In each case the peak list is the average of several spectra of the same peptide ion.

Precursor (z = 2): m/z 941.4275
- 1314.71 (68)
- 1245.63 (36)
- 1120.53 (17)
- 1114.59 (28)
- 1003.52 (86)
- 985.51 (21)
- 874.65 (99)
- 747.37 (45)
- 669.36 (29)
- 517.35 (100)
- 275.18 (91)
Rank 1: EINLS[Phospho]NQEDLEELQK - high
PTMs: phosphorylation on S5; Share of listed intensity explained: 85%; Bond coverage: 5 of 14; Residues the ladder does not order: E1-S5, N6-Q7, D9-E11, E12-L13, Q14-K15
Annotation: 275.18 (y2); 517.35 (y4); 874.65 (y7); 985.51 (y8-H2O); 1003.52 (y8); 1114.59 (y9-NH3); 1245.63 (y10); 1314.71 (y11-H3PO4)

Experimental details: The sample originates from Zea mays. The method of fragmentation was HCD. Fragment tolerance: 0.5 m/z.